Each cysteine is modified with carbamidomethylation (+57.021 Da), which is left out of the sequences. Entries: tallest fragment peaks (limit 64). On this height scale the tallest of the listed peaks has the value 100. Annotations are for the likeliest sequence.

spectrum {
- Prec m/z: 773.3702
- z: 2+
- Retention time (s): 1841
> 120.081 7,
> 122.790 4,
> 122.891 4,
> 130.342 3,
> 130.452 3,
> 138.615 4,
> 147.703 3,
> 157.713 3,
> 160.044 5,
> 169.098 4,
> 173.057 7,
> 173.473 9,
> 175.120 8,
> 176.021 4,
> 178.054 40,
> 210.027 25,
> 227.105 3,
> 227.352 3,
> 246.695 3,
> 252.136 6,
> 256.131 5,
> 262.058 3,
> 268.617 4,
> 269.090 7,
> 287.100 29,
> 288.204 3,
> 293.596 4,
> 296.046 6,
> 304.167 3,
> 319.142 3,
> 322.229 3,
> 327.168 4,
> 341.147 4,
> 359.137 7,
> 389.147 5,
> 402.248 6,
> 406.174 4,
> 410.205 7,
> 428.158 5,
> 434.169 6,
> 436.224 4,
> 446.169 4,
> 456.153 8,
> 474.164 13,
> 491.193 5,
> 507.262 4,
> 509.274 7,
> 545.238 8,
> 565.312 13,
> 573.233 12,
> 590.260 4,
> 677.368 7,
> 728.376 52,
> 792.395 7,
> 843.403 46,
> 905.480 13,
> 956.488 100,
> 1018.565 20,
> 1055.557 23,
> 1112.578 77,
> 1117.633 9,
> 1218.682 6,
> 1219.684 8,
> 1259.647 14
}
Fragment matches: 175.12 y1 +R; 288.20 y2 +L; 402.25 y3 +N; 565.31 y4 +Y; 728.38 y5 +Y; 843.40 y6 +D; 956.49 y7 +L; 1055.56 y8 +V; 1112.58 y9 +G; 1259.65 y10 +F; 173.06 b2 +DG; 287.10 b3 +N; 434.17 b4 +F; 491.19 b5 +G; 590.26 b6 +V; 269.09 b3-H2O; 474.16 b5-NH3; 573.23 b6-NH3; 406.17 a4; 304.17 int FGV; 319.14 int GNF; 120.08 F immonium
Putative IDs: {"DGNFGVLDYYNLR": 0.99}
PTMs: none
Molecular formula: C70H100N18O22
Matched intensity: 61%
Bond coverage: 11 of 12
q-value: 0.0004
Source protein: Flotillin-like protein FloA (floA, A0A6G7GWM8)
Position in protein: 308-320
Observed mass: 1544.726 Da
Order not shown by the fragments: D1-G2
Probably mixed in: TGPATVIIDGIATGMK, charge 2, m/z 772.92; its peaks: 256.13 b3; 327.17 b4; 436.22 y4; 507.26 y5; 677.37 y7; 792.40 y8; 905.48 y9; 1018.57 y10; 1117.63 y11; 1218.68 y12

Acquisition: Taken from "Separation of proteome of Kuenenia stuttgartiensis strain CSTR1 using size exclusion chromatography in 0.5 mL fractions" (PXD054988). The specimen is from Candidatus Kuenenia stuttgartensis. Sample details: run type: fraction series; strain: CSTR1; material: cell extract; extract: size exclusion fraction F4 (0.5 mL); fraction: F4. Proteins were proteolysed with trypsin. Instrument and fragmentation method: Orbitrap Fusion, HCD.